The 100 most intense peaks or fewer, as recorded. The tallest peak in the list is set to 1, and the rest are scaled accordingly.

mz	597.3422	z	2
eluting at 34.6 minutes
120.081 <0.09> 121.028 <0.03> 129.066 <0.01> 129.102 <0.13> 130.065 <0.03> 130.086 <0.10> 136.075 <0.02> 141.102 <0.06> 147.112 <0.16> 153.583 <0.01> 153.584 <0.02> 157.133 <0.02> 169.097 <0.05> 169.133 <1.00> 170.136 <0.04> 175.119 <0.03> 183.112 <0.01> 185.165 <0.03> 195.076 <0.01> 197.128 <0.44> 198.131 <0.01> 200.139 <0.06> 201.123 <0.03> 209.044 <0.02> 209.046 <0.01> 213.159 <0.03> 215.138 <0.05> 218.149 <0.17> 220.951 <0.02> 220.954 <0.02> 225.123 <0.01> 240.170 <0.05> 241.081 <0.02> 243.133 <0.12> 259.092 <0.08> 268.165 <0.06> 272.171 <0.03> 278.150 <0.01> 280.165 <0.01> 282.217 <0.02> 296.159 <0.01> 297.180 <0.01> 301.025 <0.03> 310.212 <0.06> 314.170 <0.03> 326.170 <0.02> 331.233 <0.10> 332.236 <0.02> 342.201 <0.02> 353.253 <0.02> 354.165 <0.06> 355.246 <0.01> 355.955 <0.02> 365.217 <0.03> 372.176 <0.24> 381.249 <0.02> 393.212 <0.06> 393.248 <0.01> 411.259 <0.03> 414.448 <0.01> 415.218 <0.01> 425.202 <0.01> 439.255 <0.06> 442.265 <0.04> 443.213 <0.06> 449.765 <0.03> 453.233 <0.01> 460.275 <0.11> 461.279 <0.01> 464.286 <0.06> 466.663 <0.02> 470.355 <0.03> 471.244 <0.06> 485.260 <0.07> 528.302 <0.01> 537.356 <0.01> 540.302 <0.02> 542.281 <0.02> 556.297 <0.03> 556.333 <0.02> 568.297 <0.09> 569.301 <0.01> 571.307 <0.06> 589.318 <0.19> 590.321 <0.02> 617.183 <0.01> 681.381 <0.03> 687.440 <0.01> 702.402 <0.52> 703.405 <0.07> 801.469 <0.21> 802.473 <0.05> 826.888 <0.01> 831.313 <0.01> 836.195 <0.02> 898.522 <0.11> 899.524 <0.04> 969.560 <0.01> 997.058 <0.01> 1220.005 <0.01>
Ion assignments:
m/z 702.40: y6
m/z 197.13: a2
m/z 372.18: int(IEE)
m/z 801.47: y7
m/z 589.32: y5
m/z 218.15: y2
m/z 147.11: y1
m/z 129.10: y1-H2O
m/z 243.13: int(IE)
m/z 898.52: y8
m/z 460.28: y4
m/z 331.23: y3
m/z 130.09: y1-NH3
m/z 568.30: int(PVIEE)
m/z 259.09: int(EE)
m/z 703.41: y6 13C
m/z 485.26: int(IEEL)
m/z 393.21: b4
m/z 200.14: y2-H2O
m/z 310.21: int(PVI)
m/z 443.21: int(EELA)
m/z 268.17: a3
m/z 571.31: y5-H2O
m/z 141.10: int(AP-CO)
m/z 439.26: int(PVIE)
m/z 471.24: int(VIEE)
m/z 354.17: int(IEE-H2O)
m/z 169.10: int(AP)
m/z 802.47: y7 13C
m/z 215.14: int(IE-CO)
m/z 899.52: y8 13C
m/z 442.27: y4-H2O
m/z 449.77: y8++
m/z 681.38: int(PVIEEL)
m/z 365.22: a4
m/z 201.12: y2-NH3
m/z 185.17: int(VI-CO)
m/z 314.17: int(ELA)
m/z 213.16: int(VI)
m/z 342.20: int(VIE)
m/z 381.25: int(LAPV)
m/z 241.08: int(EE-H2O)
m/z 590.32: y5 13C
m/z 332.24: y3 13C
m/z 198.13: a2 13C
m/z 461.28: y4 13C
m/z 296.16: b3
m/z 969.56: y9
m/z 225.12: b2
m/z 278.15: b3-H2O
m/z 569.30: int(PVIEE) 13C
First choice: (pyro)-QLAPVIEELAK (0.99)
Elemental formula: C55H92N12O17
Calculated mass: 1192.6703 Da
Precursor mass error: -0.4 ppm
Share of listed intensity explained: 67%
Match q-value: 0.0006
Residues the ladder does not order: Q1-L2

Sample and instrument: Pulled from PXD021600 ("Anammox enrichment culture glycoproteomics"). The study's record names Candidatus Kuenenia stuttgartensis and Candidatus Brocadia sapporoensis. The sample: material: enrichment culture biomass. Enzymatic digestion was performed using trypsin. MS instrument: Q Exactive | fragmentation: HCD.